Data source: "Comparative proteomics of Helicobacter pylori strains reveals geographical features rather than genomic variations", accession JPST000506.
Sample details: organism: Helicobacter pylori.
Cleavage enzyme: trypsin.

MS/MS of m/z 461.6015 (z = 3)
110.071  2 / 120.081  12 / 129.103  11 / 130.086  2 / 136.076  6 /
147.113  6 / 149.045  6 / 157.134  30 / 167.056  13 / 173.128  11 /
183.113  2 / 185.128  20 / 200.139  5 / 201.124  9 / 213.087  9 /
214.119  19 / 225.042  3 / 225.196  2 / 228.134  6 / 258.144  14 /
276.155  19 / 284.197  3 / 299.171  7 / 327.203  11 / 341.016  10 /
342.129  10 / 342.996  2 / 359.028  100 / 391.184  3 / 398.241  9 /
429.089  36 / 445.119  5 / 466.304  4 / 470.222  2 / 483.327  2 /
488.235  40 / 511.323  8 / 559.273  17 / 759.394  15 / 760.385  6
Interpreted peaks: 129.103 [y(1)-18]; 130.086 [y(1)-17]; 147.113 [y(1)]; 157.134 [a(2)]; 185.128 [b(2)]; 258.144 [y(2)-18]; 276.155 [y(2)]; 284.197 [b(3)]; 327.203 [IVN internal]; 342.129 [PDE internal]; 391.184 [y(3)]; 398.241 [b(4)]; 470.222 [y(4)-18]; 483.327 [a(5)]; 488.235 [y(4)]; 511.323 [b(5)]; 559.273 [y(5)]; 759.394 [y(7)]; 760.385 [y(7) M+1]
Proposed sequence: AIVNLISLAPDEK (confidence 0.99)
Elemental formula: C62H107N15O20
Theoretical neutral mass: 1381.7817 Da
Precursor error: +0.7 ppm
Share of listed intensity explained: 46%
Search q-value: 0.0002
From protein: DNA gyrase subunit A (gyrA, P48370)
Species: Helicobacter pylori
Order taken from the database: A1-I2, S7-L8